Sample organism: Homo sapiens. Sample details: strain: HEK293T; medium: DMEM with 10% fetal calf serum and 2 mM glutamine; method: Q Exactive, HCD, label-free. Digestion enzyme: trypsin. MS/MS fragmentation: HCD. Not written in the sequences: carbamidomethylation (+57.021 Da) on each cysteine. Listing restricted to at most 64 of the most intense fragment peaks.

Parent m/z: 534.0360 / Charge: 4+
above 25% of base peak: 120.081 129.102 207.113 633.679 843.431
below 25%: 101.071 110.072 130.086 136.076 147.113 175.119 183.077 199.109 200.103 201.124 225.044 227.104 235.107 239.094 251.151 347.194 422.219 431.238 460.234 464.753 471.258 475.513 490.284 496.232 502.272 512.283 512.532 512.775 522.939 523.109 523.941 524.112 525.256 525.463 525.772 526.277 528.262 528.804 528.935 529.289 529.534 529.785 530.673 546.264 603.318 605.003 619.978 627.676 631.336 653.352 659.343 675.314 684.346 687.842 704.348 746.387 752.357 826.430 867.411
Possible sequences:
#1 SFSGKKGHVSFKPSLDQQR - probable
Modifications: none | Precursor mass error: +1.0 ppm | Bonds covered: 8 of 18 | Stretches of unproven order: S1-F2, S3-V9, S10-K12
Marked peaks: 101.071: Imm-Q | 110.072: Imm-H | 120.081: Imm-F | 175.119: y1 | 201.124: int(SL) | 207.113: a2 | 235.107: b2 | 422.219: y7++ | 431.238: y3 | 464.753: b9++ | 475.513: y17++++ | 528.262: y4-H2O | 529.534: p-H2O++++ | 529.785: p-NH3++++ | 546.264: y4 | 603.318: y10++ | 633.679: y17+++ | 659.343: y5 | 746.387: y6 | 843.431: y7